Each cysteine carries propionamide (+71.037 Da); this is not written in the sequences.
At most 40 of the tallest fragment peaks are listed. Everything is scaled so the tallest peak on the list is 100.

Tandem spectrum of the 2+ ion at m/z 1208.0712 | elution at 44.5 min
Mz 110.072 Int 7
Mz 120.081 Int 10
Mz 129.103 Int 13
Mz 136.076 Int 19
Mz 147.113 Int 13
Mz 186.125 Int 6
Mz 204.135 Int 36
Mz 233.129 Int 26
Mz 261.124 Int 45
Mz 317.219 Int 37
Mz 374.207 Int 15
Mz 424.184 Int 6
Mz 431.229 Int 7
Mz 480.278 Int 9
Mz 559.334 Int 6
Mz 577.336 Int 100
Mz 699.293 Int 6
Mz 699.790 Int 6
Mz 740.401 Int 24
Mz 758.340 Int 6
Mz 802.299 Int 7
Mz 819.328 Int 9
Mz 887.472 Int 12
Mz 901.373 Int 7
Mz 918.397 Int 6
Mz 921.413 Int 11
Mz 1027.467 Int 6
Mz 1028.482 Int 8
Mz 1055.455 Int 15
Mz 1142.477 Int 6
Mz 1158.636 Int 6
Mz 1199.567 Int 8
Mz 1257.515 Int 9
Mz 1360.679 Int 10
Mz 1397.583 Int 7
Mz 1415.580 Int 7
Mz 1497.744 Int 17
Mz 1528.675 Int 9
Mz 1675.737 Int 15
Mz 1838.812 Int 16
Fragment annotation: y1 +K (147.113) | y2 +G (204.135) | y3 +I (317.219) | y4 +Y (480.278) | y5 +P (577.336) | y6 +Y (740.401) | y7 +F (887.472) | y10 +GTI (1158.636) | y12 +SD (1360.679) | y13 +H (1497.744) | b8 (819.328) | b9 +V (918.397) | b10 +H (1055.455) | b11 +S (1142.477) | b12 +D (1257.515) | b14 +GT (1415.580) | b15 +I (1528.675) | b16 +F (1675.737) | b17 +Y (1838.812) | y1-H2O (129.103) | y2-H2O (186.125) | b8-NH3 (802.299) | b9-NH3 (901.373) | b14-H2O (1397.583) | b14-H2O++ (699.293) | b14-NH3++ (699.790) | a10 (1027.467) | parent-NH3++ (1199.567) | int(YP-CO) (233.129) | int(YP) (261.124) | int(PYI) (374.207) | int(YPY) (424.184) | int(PYIG) (431.229) | imm. H (110.072) | imm. F (120.081) | imm. Y (136.076)
Putative IDs:
* SASDTGNWVHSDGTIFYPYIGK (0.99)
Modified residues: none | Formula: C110H155N27O35 | Calculated mass: 2414.1179 Da | Bond coverage: 13 of 21 | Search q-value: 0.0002 | Neutral mass: 2414.128 Da

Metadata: Proteolytic enzyme: trypsin. Instrument for these spectra: Q Exactive.